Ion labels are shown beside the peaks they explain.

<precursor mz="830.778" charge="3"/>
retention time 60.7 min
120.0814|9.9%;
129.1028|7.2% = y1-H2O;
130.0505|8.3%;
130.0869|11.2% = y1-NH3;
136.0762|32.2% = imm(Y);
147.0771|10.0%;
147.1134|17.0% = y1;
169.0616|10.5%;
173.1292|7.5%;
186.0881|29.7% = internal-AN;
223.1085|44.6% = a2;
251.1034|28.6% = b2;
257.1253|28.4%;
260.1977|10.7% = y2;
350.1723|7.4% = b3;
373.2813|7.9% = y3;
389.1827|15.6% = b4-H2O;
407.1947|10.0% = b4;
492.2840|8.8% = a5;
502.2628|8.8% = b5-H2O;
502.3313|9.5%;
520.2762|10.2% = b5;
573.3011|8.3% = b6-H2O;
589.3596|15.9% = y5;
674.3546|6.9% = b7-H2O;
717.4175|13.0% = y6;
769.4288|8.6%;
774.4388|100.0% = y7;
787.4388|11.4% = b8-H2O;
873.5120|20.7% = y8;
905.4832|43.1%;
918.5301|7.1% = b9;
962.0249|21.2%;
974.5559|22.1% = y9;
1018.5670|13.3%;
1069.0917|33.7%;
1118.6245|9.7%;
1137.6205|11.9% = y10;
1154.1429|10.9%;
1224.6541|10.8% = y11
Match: SYVGIATLIANYSYTVGQSELIK
Est. probability: 0.99
Elemental formula: C114H180N26O36; Explained intensity: 68%; Neutral mass: 2489.312 Da; Order taken from the database: S1-Y2, A6-I9, A10-Y12, S19-E20

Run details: Material from Homo sapiens was analysed. The proteins had been digested by trypsin. Fragmentation type: HCD.